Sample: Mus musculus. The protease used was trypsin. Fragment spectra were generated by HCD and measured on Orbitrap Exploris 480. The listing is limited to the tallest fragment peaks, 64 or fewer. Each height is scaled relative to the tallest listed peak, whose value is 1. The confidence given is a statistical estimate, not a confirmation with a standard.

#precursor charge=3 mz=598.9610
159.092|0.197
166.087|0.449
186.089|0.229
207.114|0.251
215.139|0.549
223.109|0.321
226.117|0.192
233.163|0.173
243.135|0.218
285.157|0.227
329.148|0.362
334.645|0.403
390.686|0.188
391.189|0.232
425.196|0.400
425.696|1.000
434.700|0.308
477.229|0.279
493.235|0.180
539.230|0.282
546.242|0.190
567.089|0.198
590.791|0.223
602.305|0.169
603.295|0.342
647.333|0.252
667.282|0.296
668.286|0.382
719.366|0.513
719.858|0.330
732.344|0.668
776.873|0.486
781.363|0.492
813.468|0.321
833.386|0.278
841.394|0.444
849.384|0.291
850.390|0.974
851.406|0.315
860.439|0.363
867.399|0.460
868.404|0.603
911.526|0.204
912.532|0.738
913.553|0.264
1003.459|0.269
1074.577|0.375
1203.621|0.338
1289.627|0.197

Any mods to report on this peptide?
Negative.

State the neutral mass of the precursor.
1793.861 Da. Working: subtract the proton mass 1.00728 from the m/z, then multiply by 3.

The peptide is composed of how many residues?
Length: 14 residues.

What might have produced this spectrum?
LEDSFETLKEHYQR [99%]

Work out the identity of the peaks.
m/z 215.139: a2
m/z 243.135: b2
m/z 602.305: y9 2+
m/z 603.295: y4
m/z 719.366: y11 2+
m/z 732.344: y5
m/z 776.873: y12 2+
m/z 841.394: y13 2+
m/z 860.439: y6
m/z 1074.577: y8
m/z 1203.621: y9